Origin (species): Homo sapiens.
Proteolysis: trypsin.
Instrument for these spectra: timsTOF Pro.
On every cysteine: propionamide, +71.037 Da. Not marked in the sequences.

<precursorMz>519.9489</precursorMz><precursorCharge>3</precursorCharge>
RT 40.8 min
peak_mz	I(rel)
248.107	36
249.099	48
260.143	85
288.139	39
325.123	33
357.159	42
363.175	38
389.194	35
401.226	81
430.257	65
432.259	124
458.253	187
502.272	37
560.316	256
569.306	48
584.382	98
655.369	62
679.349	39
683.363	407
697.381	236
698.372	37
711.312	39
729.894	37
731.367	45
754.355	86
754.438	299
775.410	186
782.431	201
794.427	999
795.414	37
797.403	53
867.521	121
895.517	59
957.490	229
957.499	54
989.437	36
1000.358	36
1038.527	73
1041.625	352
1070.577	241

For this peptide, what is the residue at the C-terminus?
It is arginine (R).

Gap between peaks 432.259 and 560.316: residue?
That is a gap of 128.057, so it matches glutamine (Q) (residue mass 128.059).

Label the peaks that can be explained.
- y7, 794.427
- b12-H2O++, 683.363
- y5, 560.316
- y9, 1070.577
- y6, 697.381
- y8, 957.490
- y4, 432.259
- CL-CO internal, 260.143
- CLL internal, 401.226
- b3-H2O, 357.159
- y11++, 679.349
- CL internal, 288.139
- TCLL internal, 502.272
- y12++, 729.894

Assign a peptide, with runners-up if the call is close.
- VTCLLYPHQVSAR 0.99

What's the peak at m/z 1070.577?
That peak, m/z 1070.577, is y9: the last 9 residues (LYPHQVSAR), charge 1+.

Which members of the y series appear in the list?
y4, y5, y6, y7, y8, y9, y11 and y12.

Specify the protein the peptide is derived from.
WD repeat-containing protein 7 (WDR7, Q9Y4E6), residues 467 to 479.

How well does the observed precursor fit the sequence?
theoretical_mz=519.9451; error=+7.4 ppm.